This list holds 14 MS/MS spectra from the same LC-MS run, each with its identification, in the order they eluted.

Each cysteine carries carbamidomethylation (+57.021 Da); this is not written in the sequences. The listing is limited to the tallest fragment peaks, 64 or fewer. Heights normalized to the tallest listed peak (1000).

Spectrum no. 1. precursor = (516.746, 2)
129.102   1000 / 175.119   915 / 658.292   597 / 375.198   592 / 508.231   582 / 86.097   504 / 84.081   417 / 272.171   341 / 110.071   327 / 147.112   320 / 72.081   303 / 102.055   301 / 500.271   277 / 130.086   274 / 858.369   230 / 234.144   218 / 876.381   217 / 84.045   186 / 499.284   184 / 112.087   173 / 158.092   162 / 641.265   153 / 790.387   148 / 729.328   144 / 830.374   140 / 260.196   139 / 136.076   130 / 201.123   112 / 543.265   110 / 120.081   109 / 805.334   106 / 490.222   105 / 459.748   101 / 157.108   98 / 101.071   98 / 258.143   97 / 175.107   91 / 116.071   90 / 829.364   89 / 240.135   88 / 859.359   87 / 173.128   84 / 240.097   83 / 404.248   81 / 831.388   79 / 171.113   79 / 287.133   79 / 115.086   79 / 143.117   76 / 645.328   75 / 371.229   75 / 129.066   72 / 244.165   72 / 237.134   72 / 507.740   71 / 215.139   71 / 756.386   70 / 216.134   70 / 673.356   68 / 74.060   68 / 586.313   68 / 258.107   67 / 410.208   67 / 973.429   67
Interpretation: RAWEDAER [99%]
Fragment assignments: 175.12 = y1, 658.29 = b5, 375.20 = y3, 508.23 = prec-NH3++, 102.06 = immonium E, 858.37 = b7, 876.38 = y7, 84.05 = immonium E-H2O, 112.09 = immonium R-NH3, 158.09 = y1-NH3, 641.27 = b5-NH3, 729.33 = b6, 830.37 = a7, 543.27 = b4, 490.22 = y4, 157.11 = y1-H2O, 859.36 = y7-NH3, 287.13 = y2-NH3, 507.74 = prec-H2O++

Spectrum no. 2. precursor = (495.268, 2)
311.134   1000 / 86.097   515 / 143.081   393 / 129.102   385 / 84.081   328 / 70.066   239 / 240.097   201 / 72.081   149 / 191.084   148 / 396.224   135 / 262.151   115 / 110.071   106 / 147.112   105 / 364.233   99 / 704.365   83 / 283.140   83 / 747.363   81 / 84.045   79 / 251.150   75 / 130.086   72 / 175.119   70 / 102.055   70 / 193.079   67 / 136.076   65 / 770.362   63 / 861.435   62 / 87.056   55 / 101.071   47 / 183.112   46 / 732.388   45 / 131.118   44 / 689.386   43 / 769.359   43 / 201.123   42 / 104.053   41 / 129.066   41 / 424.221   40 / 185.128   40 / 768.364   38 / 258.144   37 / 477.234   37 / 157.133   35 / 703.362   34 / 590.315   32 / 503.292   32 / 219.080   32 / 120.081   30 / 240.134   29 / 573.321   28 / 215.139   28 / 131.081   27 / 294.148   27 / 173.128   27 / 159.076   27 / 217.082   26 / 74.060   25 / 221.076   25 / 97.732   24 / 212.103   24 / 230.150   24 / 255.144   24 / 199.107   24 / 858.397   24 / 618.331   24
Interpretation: KEELLDSR [90%]
Fragment assignments: 86.10 = immonium L/I, 84.08 = immonium K-NH3, 262.15 = y2, 84.05 = immonium E-H2O, 175.12 = y1, 102.06 = immonium E, 861.44 = y7, 732.39 = y6, 258.14 = b2, 240.13 = b2-H2O, 230.15 = a2

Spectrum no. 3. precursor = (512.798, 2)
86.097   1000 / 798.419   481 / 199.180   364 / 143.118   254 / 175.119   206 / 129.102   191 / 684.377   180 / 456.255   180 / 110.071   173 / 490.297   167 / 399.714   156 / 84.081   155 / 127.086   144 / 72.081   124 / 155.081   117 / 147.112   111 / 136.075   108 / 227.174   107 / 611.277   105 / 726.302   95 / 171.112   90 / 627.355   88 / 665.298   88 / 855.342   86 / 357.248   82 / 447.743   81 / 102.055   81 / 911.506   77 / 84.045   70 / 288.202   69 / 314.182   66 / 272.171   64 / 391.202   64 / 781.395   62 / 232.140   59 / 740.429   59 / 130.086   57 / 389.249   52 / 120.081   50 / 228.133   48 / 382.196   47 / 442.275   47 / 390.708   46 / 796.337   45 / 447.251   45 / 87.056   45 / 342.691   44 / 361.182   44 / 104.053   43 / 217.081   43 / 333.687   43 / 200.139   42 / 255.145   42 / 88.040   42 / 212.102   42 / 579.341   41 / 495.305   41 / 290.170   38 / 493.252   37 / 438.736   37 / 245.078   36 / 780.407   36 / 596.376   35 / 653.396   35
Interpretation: ILNGHTLTR [99%]
Fragment assignments: 86.10 = immonium L/I, 798.42 = y7, 199.18 = a2, 175.12 = y1, 684.38 = y6, 456.26 = y8++, 110.07 = immonium H, 490.30 = y4, 399.71 = y7++, 227.17 = b2, 627.36 = y5, 447.74 = y8-NH3++, 911.51 = y8, 314.18 = y5++, 391.20 = y7-NH3++, 781.40 = y7-NH3, 389.25 = y3, 228.13 = int LN, 390.71 = y7-H2O++, 447.25 = y8-H2O++, 87.06 = immonium N, 342.69 = y6++, 333.69 = y6-H2O++, 200.14 = int LN-CO, 780.41 = y7-H2O

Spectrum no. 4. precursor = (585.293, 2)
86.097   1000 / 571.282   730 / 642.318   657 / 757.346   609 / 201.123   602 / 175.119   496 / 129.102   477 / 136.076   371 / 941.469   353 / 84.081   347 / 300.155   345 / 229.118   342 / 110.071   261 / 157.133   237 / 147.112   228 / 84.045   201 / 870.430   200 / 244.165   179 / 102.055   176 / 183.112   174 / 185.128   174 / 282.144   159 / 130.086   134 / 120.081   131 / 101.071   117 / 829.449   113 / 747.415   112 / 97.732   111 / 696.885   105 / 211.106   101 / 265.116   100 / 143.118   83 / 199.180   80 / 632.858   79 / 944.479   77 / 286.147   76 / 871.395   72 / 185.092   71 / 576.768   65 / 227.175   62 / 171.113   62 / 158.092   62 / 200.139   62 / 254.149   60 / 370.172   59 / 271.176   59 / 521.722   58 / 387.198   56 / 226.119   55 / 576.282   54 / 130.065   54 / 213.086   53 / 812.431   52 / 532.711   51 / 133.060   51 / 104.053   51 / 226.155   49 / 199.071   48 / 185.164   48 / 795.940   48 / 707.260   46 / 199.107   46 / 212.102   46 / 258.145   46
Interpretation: EVALDAPSPDR [99%]
Fragment assignments: 86.10 = immonium L/I, 571.28 = y5, 642.32 = y6, 757.35 = y7, 201.12 = a2, 175.12 = y1, 941.47 = y9, 300.16 = b3, 229.12 = b2, 157.13 = int AL-CO, 84.05 = immonium E-H2O, 870.43 = y8, 102.06 = a1, 185.13 = int AL, 282.14 = b3-H2O, 211.11 = b2-H2O, 143.12 = int VA-CO, 286.15 = y5++, 185.09 = int PS, 171.11 = int VA, 158.09 = y1-NH3, 370.17 = y3-NH3, 387.20 = y3, 576.28 = prec-H2O++, 213.09 = int PD

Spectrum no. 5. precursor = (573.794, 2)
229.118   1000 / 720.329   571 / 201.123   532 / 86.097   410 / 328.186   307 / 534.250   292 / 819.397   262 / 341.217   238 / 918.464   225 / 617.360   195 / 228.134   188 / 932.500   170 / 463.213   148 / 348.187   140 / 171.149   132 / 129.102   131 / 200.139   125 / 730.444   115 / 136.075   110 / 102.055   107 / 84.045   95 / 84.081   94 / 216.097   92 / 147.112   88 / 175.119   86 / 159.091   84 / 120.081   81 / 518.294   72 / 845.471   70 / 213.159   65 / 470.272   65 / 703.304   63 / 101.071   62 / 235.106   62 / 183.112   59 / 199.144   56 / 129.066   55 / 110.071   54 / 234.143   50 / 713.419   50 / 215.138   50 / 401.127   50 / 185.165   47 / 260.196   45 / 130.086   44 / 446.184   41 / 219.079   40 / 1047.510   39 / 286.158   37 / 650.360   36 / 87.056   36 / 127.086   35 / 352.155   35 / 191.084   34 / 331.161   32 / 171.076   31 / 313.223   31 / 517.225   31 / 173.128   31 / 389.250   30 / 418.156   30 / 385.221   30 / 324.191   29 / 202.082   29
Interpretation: VEVVWADNSK [99%]
Fragment assignments: 229.12 = b2, 720.33 = y6, 201.12 = a2, 328.19 = b3, 534.25 = y5, 819.40 = y7, 918.46 = y8, 463.21 = y4, 348.19 = y3, 171.15 = int VV-CO, 129.10 = y1-H2O, 102.06 = immonium E, 84.05 = immonium E-H2O, 84.08 = immonium K-NH3, 147.11 = y1, 159.09 = immonium W, 703.30 = y6-NH3, 199.14 = int VV, 234.14 = y2, 130.09 = y1-NH3, 446.18 = y4-NH3, 1047.51 = y9, 87.06 = immonium N, 352.16 = y6-NH3++, 331.16 = y3-NH3, 517.23 = y5-NH3, 385.22 = int VVW, 202.08 = int NS

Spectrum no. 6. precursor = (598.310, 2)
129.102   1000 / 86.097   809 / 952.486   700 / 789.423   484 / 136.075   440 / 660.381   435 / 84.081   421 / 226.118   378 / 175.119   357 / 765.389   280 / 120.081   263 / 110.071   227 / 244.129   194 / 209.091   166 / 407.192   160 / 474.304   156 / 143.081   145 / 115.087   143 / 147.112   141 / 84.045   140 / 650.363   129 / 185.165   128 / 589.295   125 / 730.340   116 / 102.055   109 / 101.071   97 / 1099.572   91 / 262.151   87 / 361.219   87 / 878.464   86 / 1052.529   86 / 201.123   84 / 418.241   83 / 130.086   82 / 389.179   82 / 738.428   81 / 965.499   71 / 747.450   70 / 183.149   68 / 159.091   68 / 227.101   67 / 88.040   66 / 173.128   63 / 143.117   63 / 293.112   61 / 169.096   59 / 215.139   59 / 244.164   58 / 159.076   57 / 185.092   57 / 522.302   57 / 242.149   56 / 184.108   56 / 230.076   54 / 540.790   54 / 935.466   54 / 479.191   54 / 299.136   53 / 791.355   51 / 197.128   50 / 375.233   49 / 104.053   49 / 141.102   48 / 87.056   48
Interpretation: DKYEWLVSR [99%]
Fragment assignments: 86.10 = immonium L/I, 952.49 = y7, 789.42 = y6, 136.08 = immonium Y, 660.38 = y5, 84.08 = immonium K-NH3, 226.12 = b2-H2O, 175.12 = y1, 244.13 = b2, 407.19 = b3, 474.30 = y4, 84.05 = immonium E-H2O, 102.06 = immonium E, 262.15 = y2, 361.22 = y3, 389.18 = b3-H2O, 159.09 = immonium W, 227.10 = b2-NH3, 88.04 = a1, 293.11 = int YE, 540.79 = y8++, 935.47 = y7-NH3, 479.19 = int YEW

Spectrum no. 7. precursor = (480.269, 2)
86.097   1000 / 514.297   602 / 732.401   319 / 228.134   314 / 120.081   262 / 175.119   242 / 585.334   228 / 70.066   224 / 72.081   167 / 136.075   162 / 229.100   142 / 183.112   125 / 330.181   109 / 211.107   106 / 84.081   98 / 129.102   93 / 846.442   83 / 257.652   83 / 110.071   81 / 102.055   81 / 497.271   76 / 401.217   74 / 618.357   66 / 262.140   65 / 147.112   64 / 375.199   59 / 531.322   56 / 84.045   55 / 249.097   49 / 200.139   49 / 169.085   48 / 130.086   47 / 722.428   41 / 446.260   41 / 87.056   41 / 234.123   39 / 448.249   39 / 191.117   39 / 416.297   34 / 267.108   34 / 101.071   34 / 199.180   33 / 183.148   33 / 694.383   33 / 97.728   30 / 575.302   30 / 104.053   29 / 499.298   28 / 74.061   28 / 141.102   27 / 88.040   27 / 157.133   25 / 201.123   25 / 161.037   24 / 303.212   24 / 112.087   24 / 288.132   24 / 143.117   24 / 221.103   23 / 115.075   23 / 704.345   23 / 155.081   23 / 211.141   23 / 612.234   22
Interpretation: LNFAPLER [99%]
Fragment assignments: 86.10 = immonium L/I, 514.30 = y4, 732.40 = y6, 228.13 = b2, 120.08 = immonium F, 175.12 = y1, 585.33 = y5, 70.07 = immonium P, 211.11 = b2-NH3, 846.44 = y7, 257.65 = y4++, 102.06 = immonium E, 497.27 = y4-NH3, 375.20 = b3, 84.05 = immonium E-H2O, 200.14 = a2, 87.06 = immonium N, 112.09 = immonium R-NH3

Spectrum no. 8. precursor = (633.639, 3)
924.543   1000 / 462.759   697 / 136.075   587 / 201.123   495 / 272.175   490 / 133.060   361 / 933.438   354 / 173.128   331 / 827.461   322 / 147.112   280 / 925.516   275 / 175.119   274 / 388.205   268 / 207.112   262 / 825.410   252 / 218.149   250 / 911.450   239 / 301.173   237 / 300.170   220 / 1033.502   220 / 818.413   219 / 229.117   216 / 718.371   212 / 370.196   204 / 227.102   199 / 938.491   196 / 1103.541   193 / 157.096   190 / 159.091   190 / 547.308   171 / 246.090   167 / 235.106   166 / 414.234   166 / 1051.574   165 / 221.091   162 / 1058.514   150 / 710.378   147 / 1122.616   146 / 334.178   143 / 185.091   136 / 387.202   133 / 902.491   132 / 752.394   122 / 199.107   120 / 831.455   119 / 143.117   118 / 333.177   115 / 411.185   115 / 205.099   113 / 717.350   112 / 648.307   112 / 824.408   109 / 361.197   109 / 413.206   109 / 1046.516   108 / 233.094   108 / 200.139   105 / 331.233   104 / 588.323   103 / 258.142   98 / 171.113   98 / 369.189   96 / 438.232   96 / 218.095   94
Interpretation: LSTEPSPEFSNYSEIAK [99%]
Fragment assignments: 136.08 = immonium Y, 201.12 = b2, 173.13 = a2, 147.11 = y1, 218.15 = y2, 911.45 = y8, 547.31 = y5, 1058.51 = y9, 411.19 = int EPSP, 824.41 = y7, 413.21 = b4-H2O, 200.14 = y2-H2O, 331.23 = y3

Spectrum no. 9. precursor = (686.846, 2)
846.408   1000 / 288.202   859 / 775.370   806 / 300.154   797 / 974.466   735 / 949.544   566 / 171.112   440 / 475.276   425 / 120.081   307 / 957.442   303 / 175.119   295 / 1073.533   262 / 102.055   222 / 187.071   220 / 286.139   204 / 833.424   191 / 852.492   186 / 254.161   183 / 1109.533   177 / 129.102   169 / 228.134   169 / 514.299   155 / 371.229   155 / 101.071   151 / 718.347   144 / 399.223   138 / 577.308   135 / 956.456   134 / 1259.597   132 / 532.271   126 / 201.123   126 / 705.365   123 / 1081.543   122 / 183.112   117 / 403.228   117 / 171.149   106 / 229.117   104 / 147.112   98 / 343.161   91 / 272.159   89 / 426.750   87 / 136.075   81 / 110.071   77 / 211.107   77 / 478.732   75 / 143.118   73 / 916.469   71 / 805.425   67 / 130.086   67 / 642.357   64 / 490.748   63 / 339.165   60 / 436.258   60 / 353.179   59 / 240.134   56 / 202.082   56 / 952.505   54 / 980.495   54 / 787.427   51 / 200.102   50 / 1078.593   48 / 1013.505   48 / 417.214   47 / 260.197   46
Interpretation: LGEVQAGWEDLR [99%]
Fragment assignments: 846.41 = y7, 288.20 = y2, 775.37 = y6, 300.15 = b3, 974.47 = y8, 171.11 = b2, 957.44 = y8-NH3, 175.12 = y1, 1073.53 = y9, 102.06 = immonium E, 187.07 = int GE, 286.14 = int GEV, 228.13 = int VQ, 371.23 = a4, 101.07 = immonium Q, 718.35 = y5, 399.22 = b4, 956.46 = y8-H2O, 1259.60 = y11, 532.27 = y4, 201.12 = int EV-CO, 403.23 = y3, 229.12 = int EV, 272.16 = a3, 211.11 = int EV-H2O, 478.73 = y8-H2O++, 143.12 = a2, 200.10 = int QA
Likely also present: RPPPEQQFEPPLQPLER, 3+, precursor 686.70. Ions: 254.16 = b2, 514.30 = y4, 577.31 = b5, 642.36 = y5, 705.37 = b6, 833.42 = b7, 852.49 = y7, 949.54 = y8, 980.50 = b8, 1078.59 = y9, 1109.53 = b9

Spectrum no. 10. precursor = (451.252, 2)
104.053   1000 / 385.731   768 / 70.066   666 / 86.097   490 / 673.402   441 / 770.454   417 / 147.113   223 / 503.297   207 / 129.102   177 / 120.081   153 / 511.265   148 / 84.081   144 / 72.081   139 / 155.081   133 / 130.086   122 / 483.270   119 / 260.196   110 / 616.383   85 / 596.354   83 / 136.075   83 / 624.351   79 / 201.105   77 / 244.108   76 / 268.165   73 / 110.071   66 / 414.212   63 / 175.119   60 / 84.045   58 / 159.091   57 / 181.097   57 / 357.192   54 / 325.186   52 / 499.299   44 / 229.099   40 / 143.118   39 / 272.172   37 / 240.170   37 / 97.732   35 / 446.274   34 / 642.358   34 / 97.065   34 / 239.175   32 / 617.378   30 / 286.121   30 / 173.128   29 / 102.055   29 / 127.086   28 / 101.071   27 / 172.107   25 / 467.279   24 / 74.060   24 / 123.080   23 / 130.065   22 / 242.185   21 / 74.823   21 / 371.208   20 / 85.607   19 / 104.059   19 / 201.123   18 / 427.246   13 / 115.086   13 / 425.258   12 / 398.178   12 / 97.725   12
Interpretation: MPGIGWLK [99%]
Fragment assignments: 104.05 = immonium M, 385.73 = y7++, 70.07 = immonium P, 86.10 = immonium L/I, 673.40 = y6, 770.45 = y7, 147.11 = y1, 503.30 = y4, 129.10 = y1-H2O, 511.27 = int PGIGW, 84.08 = immonium K-NH3, 155.08 = int PG, 130.09 = y1-NH3, 260.20 = y2, 616.38 = y5, 624.35 = int PGIGWL, 201.11 = a2, 244.11 = int GW, 268.17 = int PGI, 414.21 = int GIGW, 159.09 = immonium W, 357.19 = int IGW, 325.19 = int PGIG, 229.10 = b2, 446.27 = y3, 286.12 = b3, 127.09 = int PG-CO, 242.19 = y2-H2O

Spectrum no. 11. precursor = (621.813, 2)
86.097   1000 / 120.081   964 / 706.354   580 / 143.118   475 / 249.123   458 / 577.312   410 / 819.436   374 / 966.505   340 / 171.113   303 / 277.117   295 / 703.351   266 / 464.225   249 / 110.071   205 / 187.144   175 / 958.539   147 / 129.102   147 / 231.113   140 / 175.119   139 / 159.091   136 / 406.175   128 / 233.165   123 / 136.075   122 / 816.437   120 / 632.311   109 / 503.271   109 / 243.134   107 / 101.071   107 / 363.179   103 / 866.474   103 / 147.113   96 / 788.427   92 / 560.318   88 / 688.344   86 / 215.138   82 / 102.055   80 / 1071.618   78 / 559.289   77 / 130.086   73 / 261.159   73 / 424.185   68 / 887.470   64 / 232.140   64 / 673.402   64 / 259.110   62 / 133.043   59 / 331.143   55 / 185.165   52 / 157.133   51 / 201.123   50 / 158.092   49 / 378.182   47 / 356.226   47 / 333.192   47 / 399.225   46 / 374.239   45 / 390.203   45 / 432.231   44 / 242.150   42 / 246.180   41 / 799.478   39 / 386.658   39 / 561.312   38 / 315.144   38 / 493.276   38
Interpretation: EFFLELTMGR [99%]
Fragment assignments: 86.10 = immonium L/I, 120.08 = immonium F, 706.35 = y6, 249.12 = a2, 577.31 = y5, 819.44 = y7, 966.51 = y8, 277.12 = b2, 464.23 = y4, 187.14 = int LT-CO, 175.12 = y1, 406.18 = b3-H2O, 233.17 = int FL-CO, 243.13 = int LE, 363.18 = y3, 688.34 = y6-H2O, 215.14 = int LT, 102.06 = a1, 261.16 = int FL, 424.19 = b3, 232.14 = y2, 259.11 = b2-H2O, 158.09 = y1-NH3, 390.20 = int FLE

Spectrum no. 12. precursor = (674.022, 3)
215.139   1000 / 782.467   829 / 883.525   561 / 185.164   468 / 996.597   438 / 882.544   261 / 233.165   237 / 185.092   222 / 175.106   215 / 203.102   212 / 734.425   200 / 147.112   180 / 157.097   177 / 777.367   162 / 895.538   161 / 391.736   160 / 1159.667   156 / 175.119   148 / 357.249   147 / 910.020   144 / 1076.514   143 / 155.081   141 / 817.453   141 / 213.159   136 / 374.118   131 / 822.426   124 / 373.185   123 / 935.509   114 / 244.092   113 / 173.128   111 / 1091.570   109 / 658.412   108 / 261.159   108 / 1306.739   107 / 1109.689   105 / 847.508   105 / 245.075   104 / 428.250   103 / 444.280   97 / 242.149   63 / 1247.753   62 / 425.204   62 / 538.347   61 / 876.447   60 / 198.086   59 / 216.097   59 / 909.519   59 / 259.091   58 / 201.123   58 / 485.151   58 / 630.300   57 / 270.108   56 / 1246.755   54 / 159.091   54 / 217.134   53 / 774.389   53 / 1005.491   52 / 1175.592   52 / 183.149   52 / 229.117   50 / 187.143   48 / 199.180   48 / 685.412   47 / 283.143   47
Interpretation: VIQDEEFYTLPFHLIR [99%]
Fragment assignments: 782.47 = y6, 185.16 = a2, 996.60 = y8, 391.74 = y6++, 1159.67 = y9, 175.12 = y1, 213.16 = b2, 374.12 = int DEE, 261.16 = y4-NH3++, 1306.74 = y10, 538.35 = y4, 774.39 = y12-NH3++, 685.41 = y5

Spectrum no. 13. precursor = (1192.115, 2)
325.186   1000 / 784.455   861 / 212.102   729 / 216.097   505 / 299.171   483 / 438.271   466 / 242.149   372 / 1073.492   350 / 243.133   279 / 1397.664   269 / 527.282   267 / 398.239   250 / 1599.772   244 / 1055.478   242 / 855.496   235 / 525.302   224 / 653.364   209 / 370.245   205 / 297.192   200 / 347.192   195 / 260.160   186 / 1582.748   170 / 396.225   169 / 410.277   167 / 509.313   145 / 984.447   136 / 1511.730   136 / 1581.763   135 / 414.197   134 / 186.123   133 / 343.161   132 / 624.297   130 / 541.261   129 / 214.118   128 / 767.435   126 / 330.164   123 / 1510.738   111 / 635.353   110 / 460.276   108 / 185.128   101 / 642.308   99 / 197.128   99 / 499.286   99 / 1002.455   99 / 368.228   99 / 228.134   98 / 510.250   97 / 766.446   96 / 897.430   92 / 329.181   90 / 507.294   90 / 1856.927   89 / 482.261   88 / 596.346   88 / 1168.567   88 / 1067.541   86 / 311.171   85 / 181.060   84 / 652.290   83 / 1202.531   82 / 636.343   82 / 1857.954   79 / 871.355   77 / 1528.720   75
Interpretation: ALNVEPDGTGLTCSLAPNILSQL [95%]
Fragment assignments: 325.19 = int PNI, 784.46 = y7, 212.10 = int PN, 216.10 = int SQ, 299.17 = b3, 438.27 = int PNIL, 242.15 = y2-H2O, 243.13 = y2-NH3, 527.28 = b5, 398.24 = b4, 1599.77 = b16, 855.50 = y8, 525.30 = int PNILS, 653.36 = int PNILSQ, 370.25 = a4, 347.19 = y3, 260.16 = y2, 1582.75 = b16-NH3, 396.23 = int LAPN, 1581.76 = b16-H2O, 186.12 = int NV-CO, 343.16 = int NVE, 541.26 = int PDGTGL, 214.12 = int NV, 767.44 = y7-NH3, 330.16 = y3-NH3, 460.28 = y4, 185.13 = b2, 499.29 = a5, 228.13 = int LN, 510.25 = b5-NH3, 766.45 = y7-H2O, 897.43 = b9, 329.18 = y3-H2O, 1856.93 = y18, 1067.54 = b11, 1528.72 = b15

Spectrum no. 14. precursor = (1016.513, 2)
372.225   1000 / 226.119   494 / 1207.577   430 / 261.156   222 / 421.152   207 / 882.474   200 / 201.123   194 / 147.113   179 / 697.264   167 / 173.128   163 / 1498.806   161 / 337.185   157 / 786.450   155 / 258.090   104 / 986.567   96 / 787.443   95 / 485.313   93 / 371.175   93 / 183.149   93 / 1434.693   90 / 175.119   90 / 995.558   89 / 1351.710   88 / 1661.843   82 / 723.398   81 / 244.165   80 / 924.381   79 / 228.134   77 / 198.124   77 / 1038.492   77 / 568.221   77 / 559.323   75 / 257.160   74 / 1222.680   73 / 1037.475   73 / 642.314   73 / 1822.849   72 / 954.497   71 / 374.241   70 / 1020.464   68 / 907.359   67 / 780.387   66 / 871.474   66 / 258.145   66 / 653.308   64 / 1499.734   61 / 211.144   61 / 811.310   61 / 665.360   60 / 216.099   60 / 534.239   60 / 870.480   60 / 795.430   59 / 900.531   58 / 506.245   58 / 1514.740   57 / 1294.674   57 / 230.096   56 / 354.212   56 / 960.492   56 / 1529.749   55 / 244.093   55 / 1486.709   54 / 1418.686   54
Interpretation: LPCYFENLLSYFLPQK [99%]
Fragment assignments: 372.23 = y3, 421.15 = int PCY, 882.47 = y7, 147.11 = y1, 697.26 = int PCYFE, 1498.81 = y12, 485.31 = y4, 371.18 = b3, 183.15 = a2, 995.56 = y8, 1661.84 = y13, 924.38 = b7, 568.22 = int PCYF, 257.16 = y2-H2O, 1222.68 = y10, 1037.48 = b8, 907.36 = b7-NH3, 258.15 = y2-NH3, 211.14 = b2, 811.31 = int PCYFEN, 534.24 = b4, 506.25 = a4, 354.21 = y3-H2O

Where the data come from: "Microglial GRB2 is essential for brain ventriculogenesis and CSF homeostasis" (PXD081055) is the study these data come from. The sample material stems from Mus musculus. Recorded for this sample: material: whole brain; genotype: microglia-specific Grb2 knockout (Cx3cr1-Cre Grb2 fl/fl); health: hydrocephalus. The proteins were cleaved with trypsin. Acquisition details: instrument Q Exactive Plus, fragmentation HCD.